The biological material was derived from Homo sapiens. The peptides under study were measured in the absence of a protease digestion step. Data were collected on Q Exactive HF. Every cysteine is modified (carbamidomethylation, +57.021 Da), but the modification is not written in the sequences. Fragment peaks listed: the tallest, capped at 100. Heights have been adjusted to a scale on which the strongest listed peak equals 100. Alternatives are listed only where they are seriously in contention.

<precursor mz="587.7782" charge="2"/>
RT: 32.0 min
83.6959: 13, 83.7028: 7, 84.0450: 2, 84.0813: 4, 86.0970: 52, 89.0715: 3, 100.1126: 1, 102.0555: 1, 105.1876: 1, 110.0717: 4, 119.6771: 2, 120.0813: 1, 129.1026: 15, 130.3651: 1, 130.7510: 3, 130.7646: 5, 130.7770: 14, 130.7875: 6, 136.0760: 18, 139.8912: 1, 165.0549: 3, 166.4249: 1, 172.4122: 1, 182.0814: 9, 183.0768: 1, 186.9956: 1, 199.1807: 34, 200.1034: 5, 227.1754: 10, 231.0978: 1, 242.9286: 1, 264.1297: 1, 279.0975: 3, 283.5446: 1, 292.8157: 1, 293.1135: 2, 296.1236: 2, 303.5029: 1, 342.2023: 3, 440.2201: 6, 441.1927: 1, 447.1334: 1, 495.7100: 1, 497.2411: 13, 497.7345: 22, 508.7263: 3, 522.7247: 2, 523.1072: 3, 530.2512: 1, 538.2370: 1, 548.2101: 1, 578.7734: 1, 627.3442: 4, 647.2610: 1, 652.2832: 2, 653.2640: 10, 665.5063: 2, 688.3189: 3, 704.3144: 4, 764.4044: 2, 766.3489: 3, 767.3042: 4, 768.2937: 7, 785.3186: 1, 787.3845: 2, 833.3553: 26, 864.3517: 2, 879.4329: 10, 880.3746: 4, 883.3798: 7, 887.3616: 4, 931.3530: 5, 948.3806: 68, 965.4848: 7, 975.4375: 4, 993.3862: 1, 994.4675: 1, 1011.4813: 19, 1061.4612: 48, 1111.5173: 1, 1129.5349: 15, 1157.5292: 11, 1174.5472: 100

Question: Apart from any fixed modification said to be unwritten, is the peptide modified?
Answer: No modification to report.

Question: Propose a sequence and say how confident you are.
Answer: ILDERHDNY (confident)

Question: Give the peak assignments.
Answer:
| m/z | ion |
|---|---|
| 1174.5472 | prec |
| 948.3806 | y7 |
| 86.0970 | Imm-L/I |
| 1061.4612 | y8 |
| 199.1807 | a2 |
| 833.3553 | y6 |
| 136.0760 | Imm-Y |
| 497.2411 | b8(2+) |
| 879.4329 | b7 |
| 227.1754 | b2 |
| 182.0814 | y1 |
| 440.2201 | b7(2+) |
| 931.3530 | y7-NH3 |
| 110.0717 | Imm-H |
| 627.3442 | b5 |
| 704.3144 | y5 |
| 342.2023 | b3 |
| 279.0975 | y2-NH3 |
| 296.1236 | y2 |
| 522.7247 | y8-NH3(2+) |
| 764.4044 | b6 |
| 84.0450 | Imm-E-H2O |
| 102.0555 | Imm-E |
| 578.7734 | prec-H2O(2+) |
| 538.2370 | DERH internal |
| 548.2101 | y4 |

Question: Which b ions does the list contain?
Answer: b2, b3, b5, b6, b7 and b8.